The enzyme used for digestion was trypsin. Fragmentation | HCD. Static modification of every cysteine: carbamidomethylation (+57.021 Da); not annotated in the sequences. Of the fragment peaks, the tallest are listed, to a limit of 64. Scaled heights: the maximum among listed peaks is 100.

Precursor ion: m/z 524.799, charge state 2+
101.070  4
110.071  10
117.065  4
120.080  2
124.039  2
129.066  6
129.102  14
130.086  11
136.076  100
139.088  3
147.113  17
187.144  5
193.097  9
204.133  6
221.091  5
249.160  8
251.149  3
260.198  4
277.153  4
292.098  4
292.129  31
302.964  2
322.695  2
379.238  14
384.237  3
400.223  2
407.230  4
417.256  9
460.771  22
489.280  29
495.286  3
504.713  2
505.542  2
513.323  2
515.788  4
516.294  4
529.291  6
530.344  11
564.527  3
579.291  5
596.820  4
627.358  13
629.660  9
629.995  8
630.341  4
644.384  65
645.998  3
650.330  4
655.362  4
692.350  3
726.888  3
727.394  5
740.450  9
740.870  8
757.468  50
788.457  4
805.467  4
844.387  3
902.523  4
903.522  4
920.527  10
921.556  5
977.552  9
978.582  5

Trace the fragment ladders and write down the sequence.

The neutral mass is 1047.583 Da for the 2+ precursor at m/z 524.799.

We read the y series from the C-terminus, starting from water plus a proton (19.018):
y1 147.113: +128.095 = K
y3 417.256: +270.143 = tentatively N + R, order unknown
y4 530.344: +113.088 = L/I
y5 644.384: +114.040 = N
y6 757.468: +113.084 = L/I
y7 920.527: +163.059 = Y
y8 977.552: +57.025 = G
Whole peptide (MH+) minus the last y ion: 71.04 = A

b series from the N-terminal end, starting value H+ (1.007):
b(n) 129.066: +128.059 = tentatively Q, or A + G, order unknown
b(n) 292.129: +163.063 = Y

From these steps alone: AGYLNL(270.143 Da)K. Leu and Ile weigh the same, so both are written L.

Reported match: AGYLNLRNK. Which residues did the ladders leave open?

RN accounts for the 270.143 gap (calc. 270.144).
Its calculated mass is 1047.583 Da, and the precursor gives 1047.583.

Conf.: 0.99
Ion assignments: immonium Y 136.08, y(5) 644.38, y(6) 757.47, b(3) 292.13, y(8)^2 489.28, y(7)^2 460.77, y(1) 147.11, y(1)-18 129.10, y(6)^2 379.24, y(5)-17 627.36, y(4) 530.34, y(1)-17 130.09, y(7) 920.53, y(3) 417.26, y(8) 977.55, internal GY-28 193.10, internal YL-28 249.16, b(2) 129.07, internal GY 221.09, parent-18^2+i 516.29, parent-18^2 515.79, a(2) 101.07, internal YL 277.15, internal NLR 384.24, y(5)^2 322.70